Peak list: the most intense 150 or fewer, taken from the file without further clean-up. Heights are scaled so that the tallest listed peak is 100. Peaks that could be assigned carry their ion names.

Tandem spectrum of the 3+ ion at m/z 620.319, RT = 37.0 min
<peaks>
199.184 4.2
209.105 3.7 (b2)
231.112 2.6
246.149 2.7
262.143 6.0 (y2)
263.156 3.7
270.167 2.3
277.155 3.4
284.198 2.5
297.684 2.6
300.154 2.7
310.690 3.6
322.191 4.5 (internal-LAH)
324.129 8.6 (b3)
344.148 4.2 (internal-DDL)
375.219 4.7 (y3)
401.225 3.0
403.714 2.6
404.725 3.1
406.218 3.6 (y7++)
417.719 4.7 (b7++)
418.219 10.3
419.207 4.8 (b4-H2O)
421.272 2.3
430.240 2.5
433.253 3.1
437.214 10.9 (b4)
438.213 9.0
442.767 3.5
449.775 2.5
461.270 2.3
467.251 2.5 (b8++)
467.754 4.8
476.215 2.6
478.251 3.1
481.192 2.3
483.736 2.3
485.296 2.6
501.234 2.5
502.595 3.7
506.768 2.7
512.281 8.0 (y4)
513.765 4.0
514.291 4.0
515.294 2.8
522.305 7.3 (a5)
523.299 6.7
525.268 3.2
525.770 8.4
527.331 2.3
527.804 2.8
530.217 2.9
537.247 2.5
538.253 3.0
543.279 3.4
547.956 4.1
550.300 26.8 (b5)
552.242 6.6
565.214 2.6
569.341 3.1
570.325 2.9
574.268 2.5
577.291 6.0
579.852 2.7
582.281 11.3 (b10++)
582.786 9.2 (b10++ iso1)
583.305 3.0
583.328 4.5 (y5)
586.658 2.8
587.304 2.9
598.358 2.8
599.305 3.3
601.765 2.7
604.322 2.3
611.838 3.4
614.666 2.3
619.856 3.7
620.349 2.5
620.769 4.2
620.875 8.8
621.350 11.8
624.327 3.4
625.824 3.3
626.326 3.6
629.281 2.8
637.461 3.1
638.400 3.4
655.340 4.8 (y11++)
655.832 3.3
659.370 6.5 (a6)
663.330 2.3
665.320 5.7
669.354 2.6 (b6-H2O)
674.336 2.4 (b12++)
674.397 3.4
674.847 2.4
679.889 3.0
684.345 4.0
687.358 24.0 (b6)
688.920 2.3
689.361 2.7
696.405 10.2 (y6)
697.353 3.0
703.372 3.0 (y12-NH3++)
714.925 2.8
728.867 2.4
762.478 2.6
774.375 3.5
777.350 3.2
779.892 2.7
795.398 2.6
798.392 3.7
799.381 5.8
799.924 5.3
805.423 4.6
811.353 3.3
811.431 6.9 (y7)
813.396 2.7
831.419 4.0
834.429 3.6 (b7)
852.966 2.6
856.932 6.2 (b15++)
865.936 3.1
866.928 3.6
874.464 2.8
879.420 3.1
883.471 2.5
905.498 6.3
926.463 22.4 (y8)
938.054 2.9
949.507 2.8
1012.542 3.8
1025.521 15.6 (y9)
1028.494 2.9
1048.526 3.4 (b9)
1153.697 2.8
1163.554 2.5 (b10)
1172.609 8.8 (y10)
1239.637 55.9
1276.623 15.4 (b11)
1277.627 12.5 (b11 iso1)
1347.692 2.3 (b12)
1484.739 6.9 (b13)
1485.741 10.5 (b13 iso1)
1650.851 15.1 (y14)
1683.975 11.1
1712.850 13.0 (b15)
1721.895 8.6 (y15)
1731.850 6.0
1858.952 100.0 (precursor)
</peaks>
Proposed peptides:
1. HADILHFVDDLAHLDK - 99%
PTMs: none; Molecular formula: C84H127N23O25; Calculated mass: 1857.9373 Da; Share of listed intensity explained: 49%; Backbone bonds with an ion: 15 of 15; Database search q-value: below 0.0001; From protein: Protein diaphanous homolog 3 (Diaph3, Q9Z207); Protein's organism: Mus musculus

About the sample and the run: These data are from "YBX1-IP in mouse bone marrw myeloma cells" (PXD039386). Biological source: Mus musculus. Conditions of this sample: material: bone marrow myeloma cells; treatment: immunoprecipitation with anti-YBX1 antibody; extract: YBX1 immunoprecipitate, in-gel trypsin digest. The protease here was trypsin. Acquisition: CID on Q Exactive HF.